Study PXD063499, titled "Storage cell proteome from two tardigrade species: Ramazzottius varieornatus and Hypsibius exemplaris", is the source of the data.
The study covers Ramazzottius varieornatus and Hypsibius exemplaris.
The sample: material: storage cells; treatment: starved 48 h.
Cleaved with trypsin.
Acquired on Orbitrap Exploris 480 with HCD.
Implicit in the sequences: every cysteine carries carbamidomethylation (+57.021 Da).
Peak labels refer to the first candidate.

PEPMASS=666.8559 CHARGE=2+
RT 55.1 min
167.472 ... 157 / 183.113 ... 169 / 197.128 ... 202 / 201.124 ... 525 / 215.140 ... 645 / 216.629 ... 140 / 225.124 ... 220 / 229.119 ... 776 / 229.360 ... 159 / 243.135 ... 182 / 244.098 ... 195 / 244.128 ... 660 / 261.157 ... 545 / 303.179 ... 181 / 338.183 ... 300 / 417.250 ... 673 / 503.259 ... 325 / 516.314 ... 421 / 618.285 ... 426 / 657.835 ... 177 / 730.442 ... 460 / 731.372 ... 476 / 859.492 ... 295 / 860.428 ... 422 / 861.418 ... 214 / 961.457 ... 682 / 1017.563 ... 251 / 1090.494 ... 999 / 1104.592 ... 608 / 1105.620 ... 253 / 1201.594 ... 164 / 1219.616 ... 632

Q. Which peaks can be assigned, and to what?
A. 229.119 -> b2; 417.250 -> y4; 244.128 -> y2-NH3; 215.140 -> internal TI; 1219.616 -> y12; 1104.592 -> y11; 261.157 -> y2; 201.124 -> a2; 730.442 -> y7; 516.314 -> y5; 859.492 -> y8; 1017.563 -> y10; 197.128 -> internal TI-H2O

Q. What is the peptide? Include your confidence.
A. IDSGTETIVGVNK (0.99)
Likely also present: ELETELDAEQR [z=2] - 243.135 -> b2; 303.179 -> y2; 503.259 -> y4; 618.285 -> y5; 731.372 -> y6; 961.457 -> y8